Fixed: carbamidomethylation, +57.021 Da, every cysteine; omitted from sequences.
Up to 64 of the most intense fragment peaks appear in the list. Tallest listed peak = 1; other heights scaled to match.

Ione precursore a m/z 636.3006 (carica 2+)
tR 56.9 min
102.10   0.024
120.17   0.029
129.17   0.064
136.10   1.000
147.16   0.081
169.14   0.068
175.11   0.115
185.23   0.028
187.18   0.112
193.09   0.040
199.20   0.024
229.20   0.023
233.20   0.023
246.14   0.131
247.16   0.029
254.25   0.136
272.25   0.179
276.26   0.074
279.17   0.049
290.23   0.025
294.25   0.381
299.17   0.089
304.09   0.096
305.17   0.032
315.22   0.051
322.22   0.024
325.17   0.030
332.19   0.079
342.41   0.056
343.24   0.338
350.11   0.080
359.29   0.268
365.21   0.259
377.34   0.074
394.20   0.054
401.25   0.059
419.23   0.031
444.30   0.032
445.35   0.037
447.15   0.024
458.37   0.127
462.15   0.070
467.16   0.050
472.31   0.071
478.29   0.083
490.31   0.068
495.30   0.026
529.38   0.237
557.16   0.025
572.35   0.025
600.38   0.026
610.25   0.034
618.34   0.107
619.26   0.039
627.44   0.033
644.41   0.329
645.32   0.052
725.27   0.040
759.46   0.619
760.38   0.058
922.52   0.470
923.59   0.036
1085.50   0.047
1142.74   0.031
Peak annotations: Y immonium = 136.10 | y7 = 759.46 | y8 = 922.52 | y6 = 644.41 | y3 = 359.29 | y5 = 529.38 | y2 = 246.14 | y4 = 458.37 | y1 = 175.11 | b2 = 187.18 | b3 = 350.11 | b3-H2O = 332.19 | b2-H2O = 169.14 | y7 isotope = 760.38 | y6 isotope = 645.32 | y9 = 1085.50 | b6-H2O = 725.27 | y8 isotope = 923.59 | b5-H2O = 610.25 | b4-H2O = 495.30 | a3 = 322.22 | a1 = 102.10 | y2-NH3 = 229.20
Candidate peptides:
#1 EGYYDDAVLAR - confident, 99%
Theoretical neutral mass: 1270.5830 Da
Precursor mass error: +2.9 ppm
Intensity explained: 57%
Precursor neutral mass: 1270.587 Da
Order taken from the database: E1-G2

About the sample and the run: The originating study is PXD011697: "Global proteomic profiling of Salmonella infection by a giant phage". This one is from Salmonella phage SPN3US. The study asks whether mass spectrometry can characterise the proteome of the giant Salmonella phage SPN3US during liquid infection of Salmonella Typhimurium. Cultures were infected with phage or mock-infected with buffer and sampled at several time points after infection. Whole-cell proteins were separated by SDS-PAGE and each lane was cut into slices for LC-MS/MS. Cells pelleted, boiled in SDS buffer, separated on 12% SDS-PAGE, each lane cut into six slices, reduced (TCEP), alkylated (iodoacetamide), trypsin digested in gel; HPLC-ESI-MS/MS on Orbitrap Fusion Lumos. Enzymatic digestion was performed using trypsin. MS/MS acquired on Orbitrap Fusion Lumos. Expect fragment mass errors of up to 0.5 m/z.